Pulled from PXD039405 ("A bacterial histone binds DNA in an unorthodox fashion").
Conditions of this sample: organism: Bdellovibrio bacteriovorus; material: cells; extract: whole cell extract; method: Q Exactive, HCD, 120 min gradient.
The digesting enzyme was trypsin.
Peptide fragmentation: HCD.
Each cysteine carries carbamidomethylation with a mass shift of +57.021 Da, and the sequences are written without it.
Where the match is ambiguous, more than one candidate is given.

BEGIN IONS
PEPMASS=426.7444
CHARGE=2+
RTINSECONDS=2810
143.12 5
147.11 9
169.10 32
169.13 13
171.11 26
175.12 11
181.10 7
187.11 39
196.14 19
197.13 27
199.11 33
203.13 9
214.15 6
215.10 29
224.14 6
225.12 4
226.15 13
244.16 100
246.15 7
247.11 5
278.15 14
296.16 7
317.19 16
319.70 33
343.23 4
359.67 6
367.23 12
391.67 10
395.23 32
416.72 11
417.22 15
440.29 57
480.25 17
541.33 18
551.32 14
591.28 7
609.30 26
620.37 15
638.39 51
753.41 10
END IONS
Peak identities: 147.11 y1, 169.13 int(PV-28), 171.11 int(PT-28), 181.10 int(PT-18), 187.11 a2, 197.13 int(PV), 199.11 int(PT), 215.10 b2, 226.15 y2-18, 244.16 y2, 278.15 int(PTP-18), 296.16 int(PTP), 319.70 y6^2, 343.23 y3, 395.23 int(PTPV), 440.29 y4, 541.33 y5, 620.37 y6-18, 638.39 y6, 753.41 y7
Candidates, best first:
1) VDPTPVPK (very strong, 99%)
Mods: none
Calculated mass: 851.4753 Da
Mass error: -1.2 ppm
Explained intensity: 69%
Backbone bonds with an ion: 7 of 7
Neutral mass: 851.474 Da
Specificity: one end was not made by the enzyme
Residues the ladder does not order: none